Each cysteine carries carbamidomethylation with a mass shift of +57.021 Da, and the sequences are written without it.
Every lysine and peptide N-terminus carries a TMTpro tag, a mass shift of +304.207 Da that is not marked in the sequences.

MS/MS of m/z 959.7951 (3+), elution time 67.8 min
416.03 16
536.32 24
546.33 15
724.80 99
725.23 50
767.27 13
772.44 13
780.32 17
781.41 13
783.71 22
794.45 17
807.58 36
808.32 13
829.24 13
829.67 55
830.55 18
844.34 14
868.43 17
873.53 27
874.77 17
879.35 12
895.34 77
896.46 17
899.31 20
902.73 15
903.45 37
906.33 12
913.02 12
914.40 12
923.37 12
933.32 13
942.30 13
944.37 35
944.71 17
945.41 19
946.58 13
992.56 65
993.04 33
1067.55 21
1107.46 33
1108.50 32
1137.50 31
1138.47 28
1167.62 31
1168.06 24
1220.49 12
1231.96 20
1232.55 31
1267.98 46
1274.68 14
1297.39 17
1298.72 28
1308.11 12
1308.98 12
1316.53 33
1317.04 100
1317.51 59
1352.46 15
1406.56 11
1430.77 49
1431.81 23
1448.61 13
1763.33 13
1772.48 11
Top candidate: SSGATVACVCSSDALYAEQAEAVAR
Match probability: 90%
Modified residues: only the fixed ones | Molecular formula: C112[13C]7H194N32[15N]2O44S2 | Monoisotopic mass: 2876.3605 Da | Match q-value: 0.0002 | Protein match: Methylmalonyl-CoA mutase (KY5_0405, A0A291Q1M1) | Residues: 546-570 | Measured neutral mass: 2876.363 Da | Residues whose order the peaks leave open: S1-G3, A4-V6, A7-V9, C10-S12, D13-A14, Q19-E21, A22-V23
Fragment matches:
b23 2+	1317.04
b14 2+	829.67
b6	807.58
y9	944.37
y10	1107.46
b9	1137.50
y8	873.53
b3	536.32
b18 2+	1067.55
b21 2+	1231.96
y4	416.03
b24 2+	1352.46
y11	1220.49
y13	1406.56

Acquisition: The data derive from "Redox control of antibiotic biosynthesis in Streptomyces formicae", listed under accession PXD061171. The sample is from Streptomyces formicae. Conditions of this sample: material: whole-cell biomass; medium: SFM agar; time: 5 days growth. The proteins were cleaved with trypsin. Note that the data were acquired on Orbitrap Eclipse with CID fragmentation. Fragments were measured at unit resolution, so match them within 0.5 m/z.